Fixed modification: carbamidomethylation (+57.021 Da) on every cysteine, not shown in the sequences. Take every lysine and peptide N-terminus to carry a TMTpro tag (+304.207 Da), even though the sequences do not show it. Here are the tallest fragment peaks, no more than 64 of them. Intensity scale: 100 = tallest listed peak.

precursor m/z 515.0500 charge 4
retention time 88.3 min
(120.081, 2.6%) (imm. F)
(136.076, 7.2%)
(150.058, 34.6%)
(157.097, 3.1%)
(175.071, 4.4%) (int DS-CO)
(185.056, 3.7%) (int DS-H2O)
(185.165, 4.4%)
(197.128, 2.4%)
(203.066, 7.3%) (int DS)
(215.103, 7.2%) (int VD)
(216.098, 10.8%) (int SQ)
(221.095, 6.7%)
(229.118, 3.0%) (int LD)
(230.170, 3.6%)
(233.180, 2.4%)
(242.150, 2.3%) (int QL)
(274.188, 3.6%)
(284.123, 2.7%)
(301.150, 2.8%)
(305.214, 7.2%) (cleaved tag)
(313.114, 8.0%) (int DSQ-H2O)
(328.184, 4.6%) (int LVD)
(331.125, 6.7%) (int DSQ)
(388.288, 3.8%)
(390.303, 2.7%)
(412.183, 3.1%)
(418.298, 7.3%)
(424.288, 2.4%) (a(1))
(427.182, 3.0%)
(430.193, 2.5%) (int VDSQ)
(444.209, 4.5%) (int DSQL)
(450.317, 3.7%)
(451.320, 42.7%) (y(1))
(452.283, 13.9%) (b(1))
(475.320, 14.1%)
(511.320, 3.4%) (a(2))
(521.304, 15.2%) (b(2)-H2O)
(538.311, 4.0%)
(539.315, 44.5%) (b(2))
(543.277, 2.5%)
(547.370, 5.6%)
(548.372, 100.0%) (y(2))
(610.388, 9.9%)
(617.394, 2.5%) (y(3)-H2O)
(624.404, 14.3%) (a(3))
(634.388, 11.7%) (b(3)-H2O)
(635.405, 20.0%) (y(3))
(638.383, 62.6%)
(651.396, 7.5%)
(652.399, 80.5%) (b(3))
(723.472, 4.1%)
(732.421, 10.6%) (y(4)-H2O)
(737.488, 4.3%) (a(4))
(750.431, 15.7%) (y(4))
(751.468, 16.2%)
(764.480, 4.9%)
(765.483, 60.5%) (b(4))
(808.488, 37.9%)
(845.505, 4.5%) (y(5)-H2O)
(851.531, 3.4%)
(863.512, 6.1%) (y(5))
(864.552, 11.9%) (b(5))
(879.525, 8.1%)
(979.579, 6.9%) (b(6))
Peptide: FSLLVDSQLDSPK
Confidence: high, 99%
Alternatives: none found
Formula: C81[13C]14H155N17[15N]4O28
Monoisotopic mass: 2056.1702 Da
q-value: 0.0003
From protein: Contactin-associated protein 1 (Cntnap1, P97846)
Location: 1170-1182
Order taken from the database: S7-Q8

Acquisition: Sampled organism(s): Rattus norvegicus. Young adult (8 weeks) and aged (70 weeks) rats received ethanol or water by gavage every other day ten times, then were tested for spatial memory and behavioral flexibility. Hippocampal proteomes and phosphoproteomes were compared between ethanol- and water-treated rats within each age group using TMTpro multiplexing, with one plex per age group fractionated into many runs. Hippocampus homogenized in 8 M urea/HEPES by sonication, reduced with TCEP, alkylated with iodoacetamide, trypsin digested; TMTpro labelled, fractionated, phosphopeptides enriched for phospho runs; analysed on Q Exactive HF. Conditions of this sample: material: hippocampus; time: aged (70 weeks old at start); tmt mix: ethanol gavage and water gavage rats; fraction: 12. Digest: trypsin. Instrument = Q Exactive HF.